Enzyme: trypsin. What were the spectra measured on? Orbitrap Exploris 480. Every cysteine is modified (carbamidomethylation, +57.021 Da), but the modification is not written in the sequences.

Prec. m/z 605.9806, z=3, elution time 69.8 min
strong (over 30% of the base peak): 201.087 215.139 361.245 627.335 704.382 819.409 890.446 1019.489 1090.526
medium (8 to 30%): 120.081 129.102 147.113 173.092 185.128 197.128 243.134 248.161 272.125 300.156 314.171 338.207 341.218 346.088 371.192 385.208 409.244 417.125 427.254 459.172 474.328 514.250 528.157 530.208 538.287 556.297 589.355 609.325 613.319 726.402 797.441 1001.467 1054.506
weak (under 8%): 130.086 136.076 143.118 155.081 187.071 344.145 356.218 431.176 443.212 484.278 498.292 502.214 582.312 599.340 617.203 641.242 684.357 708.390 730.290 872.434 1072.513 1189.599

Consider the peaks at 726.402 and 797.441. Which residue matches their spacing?
Measured gap 71.039 versus residue mass 71.037: a match to alanine (A).

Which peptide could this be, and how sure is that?
EILAEAVAEADDDILTK
Estimated confidence: 99%

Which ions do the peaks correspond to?
890.446: y8 | 819.409: y7 | 1090.526: y10 | 1019.489: y9 | 201.087: internal AE | 627.335: b6 | 704.382: y6 | 215.139: a2 | 361.245: y3 | 248.161: y2 | 272.125: internal AEA | 609.325: b6-H2O | 173.092: internal AE-CO | 338.207: b3-H2O | 538.287: b5-H2O | 589.355: y5 | 314.171: internal LAE | 474.328: y4 | 385.208: internal LAEA | 409.244: b4-H2O | 726.402: b7 | 147.113: y1 | 556.297: b5 | 346.088: internal DDD | 129.102: y1-H2O | 243.134: b2 | 417.125: internal ADDD | 459.172: internal DDDI | 185.128: internal LA | 427.254: b4 | 371.192: internal AEAV | 300.156: internal EAV | 797.441: b8 | 708.390: b7-H2O | 356.218: b3 | 599.340: a6 | 1189.599: y11 | 872.434: y8-H2O | 130.086: y1-NH3 | 1072.513: y10-H2O | 344.145: internal DDI | 187.071: internal AD

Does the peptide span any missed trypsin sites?
No, none.